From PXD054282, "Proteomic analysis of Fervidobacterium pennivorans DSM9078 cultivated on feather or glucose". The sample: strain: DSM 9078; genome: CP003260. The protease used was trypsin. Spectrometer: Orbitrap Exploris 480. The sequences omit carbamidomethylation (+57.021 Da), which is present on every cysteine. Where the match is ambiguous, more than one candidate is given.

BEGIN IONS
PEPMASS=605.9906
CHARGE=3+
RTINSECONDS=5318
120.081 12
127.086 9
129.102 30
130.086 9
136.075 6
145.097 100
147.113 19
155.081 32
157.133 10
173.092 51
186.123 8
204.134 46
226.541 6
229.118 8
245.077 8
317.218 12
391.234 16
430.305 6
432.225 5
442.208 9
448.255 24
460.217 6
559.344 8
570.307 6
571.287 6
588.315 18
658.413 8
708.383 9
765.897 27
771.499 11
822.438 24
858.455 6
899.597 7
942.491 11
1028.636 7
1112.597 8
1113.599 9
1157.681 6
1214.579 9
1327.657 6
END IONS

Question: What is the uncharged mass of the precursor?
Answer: M = (m/z − 1.00728) × 3 = 1814.950 Da.

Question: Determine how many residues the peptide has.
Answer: A total of 16 residues.

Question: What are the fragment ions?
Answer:
| m/z | ion |
|---|---|
| 129.102 | y1-18 |
| 130.086 | y1-17 |
| 145.097 | a2 |
| 147.113 | y1 |
| 155.081 | b2-18 |
| 173.092 | b2 |
| 186.123 | y2-18 |
| 204.134 | y2 |
| 229.118 | int(ID) |
| 245.077 | int(DE) |
| 317.218 | y3 |
| 430.305 | y4 |
| 559.344 | y5 |
| 658.413 | y6 |
| 708.383 | y12^2 |
| 765.897 | y13^2 |
| 771.499 | y7 |
| 822.438 | y14^2 |
| 899.597 | y8 |
| 1028.636 | y9 |
| 1157.681 | y10 |

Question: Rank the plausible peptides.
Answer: TAIDEEEEKLVELIGK
Confidence in the match: high, 99%
Other contenders: none found

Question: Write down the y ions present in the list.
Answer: y1, y2, y3, y4, y5, y6, y7, y8, y9, y10, y12, y13 and y14.

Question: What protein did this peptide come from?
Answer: Uncharacterized protein (Ferpe_1950, H9UEQ6), residues 35 to 50.

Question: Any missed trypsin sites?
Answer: The enzyme failed to cut after K9, giving a count of 1.